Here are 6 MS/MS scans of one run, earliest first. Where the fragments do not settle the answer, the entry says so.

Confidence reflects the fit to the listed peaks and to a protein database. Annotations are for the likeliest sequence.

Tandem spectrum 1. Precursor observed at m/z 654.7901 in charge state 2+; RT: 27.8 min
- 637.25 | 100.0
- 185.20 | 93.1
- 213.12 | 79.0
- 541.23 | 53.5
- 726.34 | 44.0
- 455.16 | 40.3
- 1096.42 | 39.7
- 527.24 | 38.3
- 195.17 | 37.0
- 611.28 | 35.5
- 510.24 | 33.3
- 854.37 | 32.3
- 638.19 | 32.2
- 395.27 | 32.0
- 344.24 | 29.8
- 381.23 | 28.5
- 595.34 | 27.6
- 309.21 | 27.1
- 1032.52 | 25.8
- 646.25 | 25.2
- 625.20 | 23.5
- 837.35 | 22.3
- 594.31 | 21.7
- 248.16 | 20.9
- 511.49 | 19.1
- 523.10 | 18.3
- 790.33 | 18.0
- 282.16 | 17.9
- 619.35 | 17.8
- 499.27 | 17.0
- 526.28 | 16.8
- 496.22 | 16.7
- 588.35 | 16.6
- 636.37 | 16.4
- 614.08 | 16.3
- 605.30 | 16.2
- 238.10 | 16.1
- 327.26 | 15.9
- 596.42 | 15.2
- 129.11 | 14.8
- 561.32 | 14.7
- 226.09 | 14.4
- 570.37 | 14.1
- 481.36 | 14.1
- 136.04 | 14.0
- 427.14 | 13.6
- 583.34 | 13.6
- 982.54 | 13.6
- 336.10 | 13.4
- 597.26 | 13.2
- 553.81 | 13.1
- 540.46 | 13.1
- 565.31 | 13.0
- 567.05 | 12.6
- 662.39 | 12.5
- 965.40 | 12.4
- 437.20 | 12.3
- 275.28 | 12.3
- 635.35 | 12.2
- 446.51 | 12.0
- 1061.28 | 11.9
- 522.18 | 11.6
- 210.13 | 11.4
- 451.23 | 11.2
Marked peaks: 248.16 y_2 +TK; 395.27 y_3 +M(+15.99); 510.24 y_4 +D; 625.20 y_5 +D; 726.34 y_6 +T; 854.37 y_7 +Q; 982.54 y_8 +Q; 1096.42 y_9 +N; 213.12 b_2 +(+26.02)-VS; 327.26 b_3 +N; 455.16 b_4 +Q; 583.34 b_5 +Q; 1061.28 b_9; 129.11 y_1-H2O; 837.35 y_7-NH3; 965.40 y_8-NH3; 195.17 b_2-H2O; 309.21 b_3-H2O; 437.20 b_4-H2O; 565.31 b_5-H2O; 185.20 a_2; 427.14 a_4
Candidate: (+26.02)-VSNQQTDDM(+15.99)TK (high, 85%); else none of these (very low, 15%)
Modified residues: an acetaldehyde adduct on the N-terminus and oxidation on M9 | Error: -0.5 ppm | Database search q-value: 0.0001

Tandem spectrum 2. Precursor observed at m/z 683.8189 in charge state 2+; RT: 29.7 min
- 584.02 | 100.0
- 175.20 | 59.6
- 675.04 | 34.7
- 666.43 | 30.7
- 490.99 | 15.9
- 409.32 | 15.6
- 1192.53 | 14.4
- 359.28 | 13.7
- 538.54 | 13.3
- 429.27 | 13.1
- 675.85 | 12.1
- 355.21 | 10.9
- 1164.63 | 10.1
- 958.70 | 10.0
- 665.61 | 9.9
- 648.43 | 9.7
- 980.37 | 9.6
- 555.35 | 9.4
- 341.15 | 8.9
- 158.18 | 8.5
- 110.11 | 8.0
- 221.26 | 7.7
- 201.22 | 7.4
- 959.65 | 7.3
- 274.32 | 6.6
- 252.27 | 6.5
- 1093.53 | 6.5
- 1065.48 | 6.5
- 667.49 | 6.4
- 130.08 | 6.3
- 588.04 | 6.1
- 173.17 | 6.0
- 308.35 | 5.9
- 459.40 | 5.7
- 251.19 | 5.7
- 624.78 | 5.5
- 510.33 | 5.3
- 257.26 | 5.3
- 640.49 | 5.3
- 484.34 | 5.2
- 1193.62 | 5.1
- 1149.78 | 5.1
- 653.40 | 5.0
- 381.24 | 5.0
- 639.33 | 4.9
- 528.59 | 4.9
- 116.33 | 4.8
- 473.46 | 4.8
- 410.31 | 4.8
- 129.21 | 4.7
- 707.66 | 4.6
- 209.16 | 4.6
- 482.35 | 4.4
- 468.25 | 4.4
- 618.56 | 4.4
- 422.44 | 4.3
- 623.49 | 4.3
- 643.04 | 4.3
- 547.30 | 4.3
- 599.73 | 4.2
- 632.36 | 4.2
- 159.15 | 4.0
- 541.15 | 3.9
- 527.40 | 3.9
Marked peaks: 175.20 y_1 +R; 274.32 y_2 +V; 958.70 y_8; 555.35 y_9 2+ +E(+21.98); 584.02 y_10 2+ +G; 201.22 b_2 +AE; 409.32 b_4 +GE(+21.98); 665.61 b_6 +QQ; 980.37 b_9 +NSN; 1093.53 b_10 +L; 1192.53 b_11 +V; 158.18 y_1-NH3; 257.26 y_2-NH3; 484.34 y_4-NH3; 1149.78 y_10-NH3; 173.17 a_2; 381.24 a_4; 1164.63 a_11; 648.43 b_6-NH3 or y_11 2+; 675.04 parent-H2O 2+; 410.31 b_4 13C; 959.65 y_8 13C; 1193.62 b_11 13C
Candidate: AEGEQQNSNLVR plus a sodium ion in place of a proton (+21.982 Da), site not determined (high, 90%)

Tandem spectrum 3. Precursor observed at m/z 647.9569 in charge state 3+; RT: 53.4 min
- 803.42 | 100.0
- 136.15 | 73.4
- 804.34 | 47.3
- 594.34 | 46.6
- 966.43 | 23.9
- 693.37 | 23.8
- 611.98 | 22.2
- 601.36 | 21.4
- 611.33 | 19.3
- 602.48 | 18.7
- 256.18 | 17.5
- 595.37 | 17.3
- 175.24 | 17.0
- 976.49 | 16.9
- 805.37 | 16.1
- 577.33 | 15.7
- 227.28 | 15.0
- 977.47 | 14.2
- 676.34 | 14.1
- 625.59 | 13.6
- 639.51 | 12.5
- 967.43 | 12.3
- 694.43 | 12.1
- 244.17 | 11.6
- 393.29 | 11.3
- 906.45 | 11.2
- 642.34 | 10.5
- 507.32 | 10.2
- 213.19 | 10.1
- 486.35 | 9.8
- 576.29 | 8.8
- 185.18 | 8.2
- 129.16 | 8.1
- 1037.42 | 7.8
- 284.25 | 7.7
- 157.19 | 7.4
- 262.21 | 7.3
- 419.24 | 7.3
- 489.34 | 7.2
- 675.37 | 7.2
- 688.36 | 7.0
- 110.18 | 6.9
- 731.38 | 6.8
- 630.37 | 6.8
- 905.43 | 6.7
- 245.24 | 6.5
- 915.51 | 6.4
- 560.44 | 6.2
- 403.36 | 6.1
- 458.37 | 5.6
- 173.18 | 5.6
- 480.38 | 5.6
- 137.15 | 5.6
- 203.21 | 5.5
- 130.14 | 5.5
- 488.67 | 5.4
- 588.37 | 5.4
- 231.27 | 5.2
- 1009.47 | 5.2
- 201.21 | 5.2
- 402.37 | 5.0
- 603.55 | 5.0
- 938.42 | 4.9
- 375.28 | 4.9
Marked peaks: 175.24 y_1 +R; 262.21 y_2 +S; 393.29 y_3 +M; 507.32 y_4 +N; 594.34 y_5 +S; 693.37 y_6 +V; 905.43 y_8 +T(-18.01)E; 976.49 y_9 +A; 486.35 b_4; 601.36 b_5 +D; 688.36 b_6 +S; 803.42 b_7 +D; 402.37 b_7 2+; 966.43 b_8 +Y; 1037.42 b_9 +A; 625.59 b_11 2+ +T(-18.01)E; 157.19 y_1-H2O; 375.28 y_3-H2O; 576.29 y_5-H2O; 577.33 y_5-NH3; 676.34 y_6-NH3; 458.37 a_4; 244.17 b_2 or y_2-H2O; 642.34 parent-H2O 3+; 136.15 Y immonium; 595.37 y_5 13C; 694.43 y_6 13C; 804.34 b_7 13C; 967.43 b_8 13C
Candidate: SRIEDSDYAT(-18.01)EVSNMSR (low, 60%); else SRIEDSDYATE(-18.01)VSNMSR (very low, 30%)
These differ only in where the modification sits.

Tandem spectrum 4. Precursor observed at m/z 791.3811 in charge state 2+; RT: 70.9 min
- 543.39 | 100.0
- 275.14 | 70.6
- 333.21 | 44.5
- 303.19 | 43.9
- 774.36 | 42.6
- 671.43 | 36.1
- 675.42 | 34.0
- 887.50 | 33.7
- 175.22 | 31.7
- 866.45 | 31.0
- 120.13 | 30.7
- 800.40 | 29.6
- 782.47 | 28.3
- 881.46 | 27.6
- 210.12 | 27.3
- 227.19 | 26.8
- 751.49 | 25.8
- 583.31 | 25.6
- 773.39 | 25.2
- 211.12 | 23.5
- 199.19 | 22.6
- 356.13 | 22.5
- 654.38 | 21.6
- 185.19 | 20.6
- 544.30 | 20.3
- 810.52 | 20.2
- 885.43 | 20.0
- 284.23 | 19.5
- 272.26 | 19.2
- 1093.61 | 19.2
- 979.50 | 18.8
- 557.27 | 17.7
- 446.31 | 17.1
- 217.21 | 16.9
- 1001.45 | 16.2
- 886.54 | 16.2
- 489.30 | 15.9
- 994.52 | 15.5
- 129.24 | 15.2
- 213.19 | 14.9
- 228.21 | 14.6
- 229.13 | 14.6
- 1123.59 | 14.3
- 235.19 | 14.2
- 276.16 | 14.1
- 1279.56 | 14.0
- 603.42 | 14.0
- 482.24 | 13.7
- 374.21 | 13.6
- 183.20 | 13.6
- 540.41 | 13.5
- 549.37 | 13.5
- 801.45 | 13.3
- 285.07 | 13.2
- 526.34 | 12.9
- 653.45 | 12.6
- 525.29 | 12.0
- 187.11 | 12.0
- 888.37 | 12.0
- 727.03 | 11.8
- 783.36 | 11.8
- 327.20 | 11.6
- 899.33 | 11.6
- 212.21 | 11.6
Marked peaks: 175.22 y_1 +R; 549.37 y_4 +FKV; 751.49 y_6 +SD; 866.45 y_7 +D; 979.50 y_8 +L; 1093.61 y_9 +N; 1279.56 y_11 +AD; 303.19 b_2 +(+26.02)-EF; 374.21 b_3 +A; 489.30 b_4 +D; 603.42 b_5 +N; 356.13 b_3-H2O; 275.14 a_2; 782.47 parent-H2O 2+; 120.13 F immonium
Candidate: (+26.02)-EFADNLDSDFKVR (very low, 35%); else none of these (moderate, 65%)

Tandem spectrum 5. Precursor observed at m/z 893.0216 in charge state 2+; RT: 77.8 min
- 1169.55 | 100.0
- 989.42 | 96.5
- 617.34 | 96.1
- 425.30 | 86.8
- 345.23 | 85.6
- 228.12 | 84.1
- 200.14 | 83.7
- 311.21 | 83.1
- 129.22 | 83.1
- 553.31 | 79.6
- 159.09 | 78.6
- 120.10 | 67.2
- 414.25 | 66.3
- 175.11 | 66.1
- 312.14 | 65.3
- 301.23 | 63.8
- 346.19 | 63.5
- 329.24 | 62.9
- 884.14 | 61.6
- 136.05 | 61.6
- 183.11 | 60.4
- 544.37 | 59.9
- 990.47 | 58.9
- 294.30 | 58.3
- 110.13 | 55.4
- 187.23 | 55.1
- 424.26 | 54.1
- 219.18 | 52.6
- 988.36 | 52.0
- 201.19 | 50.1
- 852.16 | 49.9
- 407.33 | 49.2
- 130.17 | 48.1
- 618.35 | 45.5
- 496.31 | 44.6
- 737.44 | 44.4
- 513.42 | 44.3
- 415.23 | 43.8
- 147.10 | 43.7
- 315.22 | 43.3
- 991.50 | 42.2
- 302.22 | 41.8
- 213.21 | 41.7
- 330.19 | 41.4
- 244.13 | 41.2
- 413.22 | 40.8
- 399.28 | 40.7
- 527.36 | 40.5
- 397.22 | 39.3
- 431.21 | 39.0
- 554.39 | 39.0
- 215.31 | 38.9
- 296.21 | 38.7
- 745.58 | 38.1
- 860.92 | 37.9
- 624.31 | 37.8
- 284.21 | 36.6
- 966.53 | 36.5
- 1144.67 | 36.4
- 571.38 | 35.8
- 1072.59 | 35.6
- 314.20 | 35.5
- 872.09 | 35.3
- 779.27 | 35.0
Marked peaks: 147.10 y_1 +K; 294.30 y_2 +M(+15.99); 407.33 y_3 +L; 617.34 y_5 +PL; 745.58 y_6 +K; 779.27 y_14 2+; 228.12 b_2 +QV; 329.24 b_3 +T; 513.42 b_5 +IA; 311.21 b_3-H2O; 424.26 b_4-H2O; 200.14 a_2; 301.23 a_3; 618.35 y_5 13C
Candidate: QVTIAQLADVKPLLM(+15.99)K as its M+1 isotope (very high, 99%)
Modified residues: oxidation on M15 | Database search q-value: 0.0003

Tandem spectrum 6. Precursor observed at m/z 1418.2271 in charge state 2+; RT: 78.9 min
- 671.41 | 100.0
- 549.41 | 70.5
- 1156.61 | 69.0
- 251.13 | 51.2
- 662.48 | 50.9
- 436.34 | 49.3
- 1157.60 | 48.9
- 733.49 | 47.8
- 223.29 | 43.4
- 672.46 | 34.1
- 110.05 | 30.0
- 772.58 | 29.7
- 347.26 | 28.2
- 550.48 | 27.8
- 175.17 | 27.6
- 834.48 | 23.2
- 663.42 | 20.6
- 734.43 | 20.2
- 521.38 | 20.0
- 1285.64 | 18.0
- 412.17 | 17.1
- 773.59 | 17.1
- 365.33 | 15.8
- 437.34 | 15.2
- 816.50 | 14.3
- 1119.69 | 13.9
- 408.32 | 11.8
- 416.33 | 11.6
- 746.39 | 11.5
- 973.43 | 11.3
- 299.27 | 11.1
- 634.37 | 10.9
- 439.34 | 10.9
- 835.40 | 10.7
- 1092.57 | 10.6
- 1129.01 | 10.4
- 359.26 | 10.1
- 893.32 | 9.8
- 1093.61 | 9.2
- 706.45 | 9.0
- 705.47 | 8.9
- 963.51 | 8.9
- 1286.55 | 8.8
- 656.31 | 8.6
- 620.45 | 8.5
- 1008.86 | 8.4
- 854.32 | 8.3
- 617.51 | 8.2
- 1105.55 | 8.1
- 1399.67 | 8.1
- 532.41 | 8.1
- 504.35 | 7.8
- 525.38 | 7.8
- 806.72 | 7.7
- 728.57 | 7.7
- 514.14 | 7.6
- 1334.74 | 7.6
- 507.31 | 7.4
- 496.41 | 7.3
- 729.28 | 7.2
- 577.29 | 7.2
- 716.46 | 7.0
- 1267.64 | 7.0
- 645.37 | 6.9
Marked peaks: 175.17 y_1 +R; 359.26 y_3 +AL; 416.33 y_4 +G; 671.41 y_7 +PGT; 772.58 y_8 +T; 1156.61 y_12; 1285.64 y_13 +E; 251.13 b_2 +HI; 365.33 b_3 +N; 436.34 b_4 +A; 549.41 b_5 +L; 662.48 b_6 +L; 733.49 b_7 +A; 834.48 b_8 +T; 963.51 b_9 +E; 1092.57 b_10 +E; 1267.64 y_13-H2O; 347.26 b_3-H2O; 532.41 b_5-NH3; 645.37 b_6-NH3; 716.46 b_7-NH3; 816.50 b_8-H2O; 223.29 a_2; 408.32 a_4; 521.38 a_5; 705.47 a_7; 806.72 a_8; 634.37 a_6 or y_13-H2O 2+; 437.34 b_4 13C; 550.48 b_5 13C; 663.42 b_6 13C; 672.46 y_7 13C; 734.43 b_7 13C; 773.59 y_8 13C; 835.40 b_8 13C; 1093.61 b_10 13C; 1157.60 y_12 13C; 1286.55 y_13 13C
Candidate: HINALLATEETENIEPSSITPGTGALR as its M+1 isotope (high, 95%)
Modified residues: none | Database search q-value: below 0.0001

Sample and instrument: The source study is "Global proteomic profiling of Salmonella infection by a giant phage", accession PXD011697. Recorded for this sample: organism: Salmonella enterica serovar Typhimurium; material: cells; medium: M9CA medium with glucose. Peptides were produced with trypsin as the protease. The mass spectrometer used for acquisition was Orbitrap Fusion Lumos. The fragment scans are low resolution (about ±0.5 m/z).